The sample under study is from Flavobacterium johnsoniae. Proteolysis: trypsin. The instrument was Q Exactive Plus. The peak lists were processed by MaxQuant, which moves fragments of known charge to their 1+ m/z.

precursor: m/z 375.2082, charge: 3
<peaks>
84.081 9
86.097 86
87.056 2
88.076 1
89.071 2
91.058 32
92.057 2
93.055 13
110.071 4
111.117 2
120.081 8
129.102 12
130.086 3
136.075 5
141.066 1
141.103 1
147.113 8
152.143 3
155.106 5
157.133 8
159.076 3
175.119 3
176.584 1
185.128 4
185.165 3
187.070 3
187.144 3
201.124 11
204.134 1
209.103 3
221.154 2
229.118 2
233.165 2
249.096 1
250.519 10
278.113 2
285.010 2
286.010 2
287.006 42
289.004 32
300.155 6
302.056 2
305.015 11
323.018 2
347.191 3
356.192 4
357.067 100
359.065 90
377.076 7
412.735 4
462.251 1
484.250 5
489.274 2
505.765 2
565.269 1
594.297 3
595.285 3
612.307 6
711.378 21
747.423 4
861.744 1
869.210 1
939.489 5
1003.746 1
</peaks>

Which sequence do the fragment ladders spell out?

For precursor m/z 375.2082 and charge 3+: neutral mass 1122.603 Da.

y series | from C-terminus | start H2O + H+ (19.018):
y1 147.113: +128.095 = K
y3 347.191: +200.078 = perhaps A + E, or C + P (order unknown)
y4 484.250: +137.059 = H
y5 612.307: +128.057 = Q
y6 711.378: +99.071 = V
y8 939.489: +228.111 = perhaps D + L/I, or E + V, or M + P (order unknown)
MH+ exceeds the last y ion by 184.12, corresponding to perhaps A + L/I (order unknown)

b series, read from the N-terminus, beginning at a proton (1.007):
b2 185.128: +184.121 = perhaps A + L/I (order unknown)
b3 300.155: +115.027 = D

Given the precursor mass, the b ion at 300.155 and the y ion at 711.378 break bonds that are 113.08 apart: L/I

Partial sequence: (184.121 Da)DLVQH(200.078 Da)K. L is written for L/I.

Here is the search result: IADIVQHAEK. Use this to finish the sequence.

Gap 184.121 -> IA (184.121)
Gap 200.078 -> AE (200.080)
Peptide mass: 1122.603 Da (calculated).

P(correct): 99%
Interpreted peaks: 147.113 y1 | 347.191 y3 | 484.250 y4 | 612.307 y5 | 711.378 y6 | 356.192 y6^2 | 412.735 y7^2 | 939.489 y8 | 505.765 y9^2 | 185.128 b2 | 300.155 b3 | 129.102 y1-H2O | 130.086 y1-NH3 | 594.297 y5-H2O | 595.285 y5-NH3 | 157.133 a2 | 84.081 immonium K-NH3 | 86.097 immonium L/I | 110.071 immonium H